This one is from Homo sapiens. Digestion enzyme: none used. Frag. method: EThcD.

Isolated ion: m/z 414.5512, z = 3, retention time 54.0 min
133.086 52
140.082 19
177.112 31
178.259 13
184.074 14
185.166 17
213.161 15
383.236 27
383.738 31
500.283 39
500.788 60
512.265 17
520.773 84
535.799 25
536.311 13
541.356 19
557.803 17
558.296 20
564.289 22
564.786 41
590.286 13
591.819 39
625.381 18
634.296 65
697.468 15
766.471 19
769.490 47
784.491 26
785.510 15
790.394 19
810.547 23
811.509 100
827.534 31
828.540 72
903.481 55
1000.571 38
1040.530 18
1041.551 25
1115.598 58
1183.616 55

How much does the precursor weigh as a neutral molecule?
The m/z less the proton mass (1.00728), all multiplied by 3, is 1240.632 Da.

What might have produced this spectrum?
(pyro)-QDAYRRIHSL
Confidence: firm
Alternative assignments: none found

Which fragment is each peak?
383.236 = z6 2+ | 500.283 = z8 2+ | 512.265 = b8 2+ | 520.773 = c8 2+ | 557.803 = z9 2+ | 564.289 = c9 2+ | 625.381 = y5 | 634.296 = c5 | 766.471 = z6+H | 790.394 = c6 | 903.481 = c7 | 1000.571 = z8+H | 1040.530 = c8 | 1115.598 = z9+H

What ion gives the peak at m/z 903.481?
At m/z 903.481 the ion is c7, which denotes the first 7 residues (QDAYRRI), charge 1+.